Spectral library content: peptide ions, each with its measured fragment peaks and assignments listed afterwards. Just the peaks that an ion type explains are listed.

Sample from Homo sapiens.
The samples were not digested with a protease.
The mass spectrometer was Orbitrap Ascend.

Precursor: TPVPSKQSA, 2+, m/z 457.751
171.113 16 a2
177.087 5 y2
199.108 18 b2
298.176 13 b3
313.187 7 internal PSK
441.246 11 internal PSKQ
528.277 7 internal PSKQS
599.314 5 y6-H2O
600.302 5 y6-NH3
617.326 100 y6
716.396 17 y7
813.451 6 y8
914.502 29 prec
Confidence: very strong

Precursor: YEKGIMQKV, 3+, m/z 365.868
136.076 100 imm Y
229.155 4 y2-NH3
246.181 21 y2
265.119 12 a2
293.114 3 b2
297.156 3 internal EKG-H2O
315.166 4 internal EKG
356.229 13 y3-H2O
357.213 13 y3-NH3
374.241 5 y3
388.202 3 internal MQK
460.220 4 b4-H2O
461.204 3 b4-NH3
478.230 10 b4
505.281 12 y4
563.320 27 a5
591.312 6 b5
601.334 10 y5-NH3
658.363 6 y6-NH3
675.387 12 y6
803.483 6 y7
914.513 9 y8-H2O
Confidence: very strong

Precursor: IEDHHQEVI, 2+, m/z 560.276
110.071 2 imm H
132.102 2 y1
215.139 9 a2
231.170 5 y2
243.134 4 b2
266.125 1 internal HQ
275.124 1 internal HH
395.168 1 internal HQE
403.181 1 internal HHQ
439.211 2 y7^2
503.729 1 y8^2
518.211 1 internal DHHQ
519.198 1 internal EDHH
551.766 1 prec-NH3^2
604.285 3 a5
625.331 1 y5
632.281 6 b5
742.325 1 b6-H2O
760.338 11 b6
762.391 1 y6
860.391 3 y7-NH3
861.390 17 a7
871.365 6 b7-H2O
872.354 2 b7-NH3
877.417 4 y7
889.381 100 b7
960.453 25 a8
970.436 3 b8-H2O
988.452 56 b8
1006.458 4 y8
1119.548 50 prec
Confidence: very strong